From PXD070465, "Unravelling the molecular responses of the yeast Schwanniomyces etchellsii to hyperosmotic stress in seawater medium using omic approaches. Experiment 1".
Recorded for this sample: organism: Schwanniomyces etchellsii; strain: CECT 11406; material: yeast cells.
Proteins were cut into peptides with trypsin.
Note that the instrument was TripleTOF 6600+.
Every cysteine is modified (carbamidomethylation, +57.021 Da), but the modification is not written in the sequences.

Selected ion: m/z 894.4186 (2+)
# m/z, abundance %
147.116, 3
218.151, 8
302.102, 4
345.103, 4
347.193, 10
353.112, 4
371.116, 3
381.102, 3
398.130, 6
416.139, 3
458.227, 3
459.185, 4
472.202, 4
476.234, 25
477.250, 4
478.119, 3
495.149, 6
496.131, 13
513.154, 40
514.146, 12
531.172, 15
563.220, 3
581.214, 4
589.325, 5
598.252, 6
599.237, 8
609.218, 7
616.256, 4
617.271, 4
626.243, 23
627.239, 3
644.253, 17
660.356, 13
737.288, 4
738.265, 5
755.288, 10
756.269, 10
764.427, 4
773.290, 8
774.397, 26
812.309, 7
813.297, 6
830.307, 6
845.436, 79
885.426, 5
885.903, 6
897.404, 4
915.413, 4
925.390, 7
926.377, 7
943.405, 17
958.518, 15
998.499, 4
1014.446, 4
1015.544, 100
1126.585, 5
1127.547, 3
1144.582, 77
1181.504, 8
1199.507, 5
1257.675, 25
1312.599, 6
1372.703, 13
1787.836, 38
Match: EGDNDLEGIANAIEEAK
Confidence: very strong
Close rivals: none
PTMs: none
Calculated mass: 1786.8221 Da
Precursor error: +0.3 ppm
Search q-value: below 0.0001
Ion assignments: 218.151 -> y2, 347.193 -> y3, 476.234 -> y4, 589.325 -> y5, 660.356 -> y6, 774.397 -> y7, 845.436 -> y8, 958.518 -> y9, 1015.544 -> y10, 1144.582 -> y11, 1257.675 -> y12, 1372.703 -> y13, 302.102 -> b3, 416.139 -> b4, 531.172 -> b5, 644.253 -> b6, 773.290 -> b7, 830.307 -> b8, 943.405 -> b9, 1014.446 -> b10, 1199.507 -> b12, 1312.599 -> b13, 458.227 -> y4-H2O, 998.499 -> y10-NH3, 1126.585 -> y11-H2O, 1127.547 -> y11-NH3, 398.130 -> b4-H2O, 513.154 -> b5-H2O, 514.146 -> b5-NH3, 626.243 -> b6-H2O, 755.288 -> b7-H2O, 756.269 -> b7-NH3, 812.309 -> b8-H2O, 813.297 -> b8-NH3, 925.390 -> b9-H2O, 926.377 -> b9-NH3, 1181.504 -> b12-H2O, 616.256 -> a6, 915.413 -> a9, 885.426 -> precursor-H2O(2+), 885.903 -> precursor-NH3(2+), 1787.836 -> precursor, 345.103 -> int DND, 472.202 -> int NDLE